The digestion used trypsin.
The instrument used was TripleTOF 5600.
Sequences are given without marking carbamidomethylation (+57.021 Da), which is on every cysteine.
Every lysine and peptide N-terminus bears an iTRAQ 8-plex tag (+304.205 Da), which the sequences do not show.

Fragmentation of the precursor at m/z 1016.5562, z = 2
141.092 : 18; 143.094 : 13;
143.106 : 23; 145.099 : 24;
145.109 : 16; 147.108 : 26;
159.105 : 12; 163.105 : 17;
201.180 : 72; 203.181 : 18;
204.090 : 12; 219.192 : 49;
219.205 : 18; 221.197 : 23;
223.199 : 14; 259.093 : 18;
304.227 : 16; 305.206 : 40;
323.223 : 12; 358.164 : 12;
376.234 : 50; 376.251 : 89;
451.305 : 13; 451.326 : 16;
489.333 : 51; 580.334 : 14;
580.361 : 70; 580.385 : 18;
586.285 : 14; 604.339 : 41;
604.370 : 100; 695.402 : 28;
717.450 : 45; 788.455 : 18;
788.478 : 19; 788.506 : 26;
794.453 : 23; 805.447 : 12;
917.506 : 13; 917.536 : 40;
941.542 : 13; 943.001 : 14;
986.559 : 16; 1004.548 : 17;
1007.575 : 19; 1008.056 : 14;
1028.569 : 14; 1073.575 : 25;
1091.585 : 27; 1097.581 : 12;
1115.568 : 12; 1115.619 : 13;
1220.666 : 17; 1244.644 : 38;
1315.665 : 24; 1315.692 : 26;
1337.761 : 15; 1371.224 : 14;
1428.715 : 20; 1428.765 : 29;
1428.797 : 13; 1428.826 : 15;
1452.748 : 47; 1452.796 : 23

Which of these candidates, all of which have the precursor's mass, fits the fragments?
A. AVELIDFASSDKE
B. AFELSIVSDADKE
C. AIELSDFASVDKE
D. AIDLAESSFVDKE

Candidate D. Matches among the b and y ions: 7 for A, 3 for B, 5 for C and 17 for D.

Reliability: 99%
Labelled peaks:
580.361 → y2
794.453 → y4
941.542 → y5
1028.569 → y6
1115.568 → y7
1244.644 → y8
1315.665 → y9
1428.765 → y10
376.251 → b1
489.333 → b2
604.370 → b3
717.450 → b4
788.478 → b5
917.536 → b6
1004.548 → b7
1091.585 → b8
1452.748 → b11
1097.581 → y7-H2O
986.559 → b7-H2O
1073.575 → b8-H2O
1220.666 → b9-H2O
1008.056 → p-NH3++